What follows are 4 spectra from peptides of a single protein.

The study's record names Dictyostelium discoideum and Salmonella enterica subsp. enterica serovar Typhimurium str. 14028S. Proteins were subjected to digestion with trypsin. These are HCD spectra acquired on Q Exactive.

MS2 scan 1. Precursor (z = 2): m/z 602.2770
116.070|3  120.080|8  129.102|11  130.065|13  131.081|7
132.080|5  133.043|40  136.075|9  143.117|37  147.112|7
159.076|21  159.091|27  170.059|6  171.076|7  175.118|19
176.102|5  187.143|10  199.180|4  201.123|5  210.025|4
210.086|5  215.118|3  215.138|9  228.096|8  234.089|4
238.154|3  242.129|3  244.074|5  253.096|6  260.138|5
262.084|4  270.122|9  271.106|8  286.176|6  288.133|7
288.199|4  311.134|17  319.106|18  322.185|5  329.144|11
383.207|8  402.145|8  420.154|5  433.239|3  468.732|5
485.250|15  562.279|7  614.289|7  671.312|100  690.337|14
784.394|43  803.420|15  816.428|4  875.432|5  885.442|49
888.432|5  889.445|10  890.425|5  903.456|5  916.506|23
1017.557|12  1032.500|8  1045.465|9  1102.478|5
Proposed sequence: TGC[Carbamidomethyl]TIGEYFR
Est. probability: 0.99
Labelled peaks:
| m/z | ion |
|---|---|
| 120.080 | imm(F) |
| 131.081 | a2 |
| 133.043 | imm(C(cam)) |
| 136.075 | imm(Y) |
| 159.076 | b2 |
| 175.118 | y1 |
| 187.143 | int(TI-CO) |
| 215.138 | int(TI) |
| 234.089 | int(C[Carbamidomethyl]T-CO) |
| 244.074 | int(C[Carbamidomethyl]T-H2O) |
| 262.084 | int(C[Carbamidomethyl]T) |
| 319.106 | b3 |
| 322.185 | y2 |
| 402.145 | b4-H2O |
| 420.154 | b4 |
| 485.250 | y3 |
| 614.289 | y4 |
| 671.312 | y5 |
| 784.394 | y6 |
| 885.442 | y7 |
| 1045.465 | y8 |

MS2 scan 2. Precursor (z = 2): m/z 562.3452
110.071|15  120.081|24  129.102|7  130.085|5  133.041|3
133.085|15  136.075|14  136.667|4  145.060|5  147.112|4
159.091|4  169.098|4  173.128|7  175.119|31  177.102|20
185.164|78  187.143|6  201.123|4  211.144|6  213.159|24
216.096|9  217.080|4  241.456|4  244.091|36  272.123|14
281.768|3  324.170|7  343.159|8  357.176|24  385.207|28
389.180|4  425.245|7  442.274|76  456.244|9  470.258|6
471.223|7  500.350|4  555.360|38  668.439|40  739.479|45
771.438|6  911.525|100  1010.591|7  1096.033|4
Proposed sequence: IVD[Carbamidomethyl]ALLPIGR
Est. probability: 0.90
Labelled peaks:
| m/z | ion |
|---|---|
| 175.119 | y1 |
| 185.164 | a2 |
| 211.144 | int(LP) |
| 213.159 | b2 |
| 216.096 | int(D[Carbamidomethyl]A-CO) |
| 244.091 | int(D[Carbamidomethyl]A) |
| 272.123 | int(VD[Carbamidomethyl]) |
| 343.159 | int(VD[Carbamidomethyl]A) |
| 357.176 | int(D[Carbamidomethyl]AL) |
| 385.207 | b3 |
| 425.245 | y4-NH3 |
| 442.274 | y4 |
| 456.244 | b4 |
| 470.258 | int(D[Carbamidomethyl]ALL) |
| 555.360 | y5 |
| 668.439 | y6 |
| 739.479 | y7 |
| 911.525 | y8 |
| 1010.591 | y9 |

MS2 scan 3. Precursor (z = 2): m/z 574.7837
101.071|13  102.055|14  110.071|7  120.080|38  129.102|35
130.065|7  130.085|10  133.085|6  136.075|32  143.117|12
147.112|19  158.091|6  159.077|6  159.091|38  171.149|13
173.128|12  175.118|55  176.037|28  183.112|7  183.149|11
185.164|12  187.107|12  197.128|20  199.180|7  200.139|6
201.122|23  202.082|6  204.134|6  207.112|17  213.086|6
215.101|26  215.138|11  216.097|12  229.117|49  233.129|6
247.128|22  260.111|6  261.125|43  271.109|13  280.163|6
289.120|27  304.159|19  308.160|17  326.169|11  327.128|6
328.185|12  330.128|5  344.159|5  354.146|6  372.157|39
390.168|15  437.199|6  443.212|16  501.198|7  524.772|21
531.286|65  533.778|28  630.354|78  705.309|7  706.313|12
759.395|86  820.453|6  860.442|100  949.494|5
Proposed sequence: [Formyl]-M[Oxidation]LTEVNIER
Est. probability: 0.90
Labelled peaks:
| m/z | ion |
|---|---|
| 102.055 | imm(E) |
| 158.091 | y1-NH3 |
| 175.118 | y1 |
| 176.037 | b1 |
| 197.128 | int(LT-H2O) |
| 201.122 | int(EV-CO) |
| 215.138 | int(LT) |
| 229.117 | int(EV) |
| 261.125 | a2 |
| 271.109 | b2-H2O |
| 289.120 | b2 |
| 304.159 | y2 |
| 326.169 | b3-CH4SO |
| 372.157 | b3-H2O |
| 390.168 | b3 |
| 501.198 | b4-H2O |
| 531.286 | y4 |
| 630.354 | y5 |
| 759.395 | y6 |
| 860.442 | y7 |

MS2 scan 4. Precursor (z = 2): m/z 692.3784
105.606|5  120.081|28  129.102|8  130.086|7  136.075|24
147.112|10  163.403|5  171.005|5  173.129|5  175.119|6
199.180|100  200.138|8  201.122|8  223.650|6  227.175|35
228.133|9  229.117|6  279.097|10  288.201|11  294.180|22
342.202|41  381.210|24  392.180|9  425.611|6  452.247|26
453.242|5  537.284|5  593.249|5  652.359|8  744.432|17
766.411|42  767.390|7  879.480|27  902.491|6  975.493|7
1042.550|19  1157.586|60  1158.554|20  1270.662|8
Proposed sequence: LLN[Deamidated]YINSIASFK
Est. probability: 0.99
Labelled peaks:
| m/z | ion |
|---|---|
| 120.081 | imm(F) |
| 129.102 | y1-H2O |
| 130.086 | y1-NH3 |
| 136.075 | imm(Y) |
| 147.112 | y1 |
| 173.129 | int(SI-CO) |
| 199.180 | a2 |
| 200.138 | int(IN-CO) |
| 201.122 | int(SI) |
| 227.175 | b2 |
| 228.133 | int(IN) |
| 229.117 | int(LN[Deamidated]) |
| 279.097 | int(N[Deamidated]Y) |
| 294.180 | y2 |
| 342.202 | b3 |
| 381.210 | y3 |
| 392.180 | int(LN[Deamidated]Y) |
| 452.247 | y4 |
| 652.359 | y6 |
| 766.411 | y7 |
| 879.480 | y8 |
| 1042.550 | y9 |
| 1157.586 | y10 |
| 1270.662 | y11 |

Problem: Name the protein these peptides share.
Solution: ATP synthase subunit alpha, mitochondrial (atp1, Q9XPJ9, Dictyostelium discoideum).

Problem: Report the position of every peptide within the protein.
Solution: MLTEVNIER (6-14), IVDALLPIGR (171-180), TGCTIGEYFR (261-270), LLNYINSIASFK (480-491).

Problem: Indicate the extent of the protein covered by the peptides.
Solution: The sequence coverage is 41 of 519 residues, equal to 8%.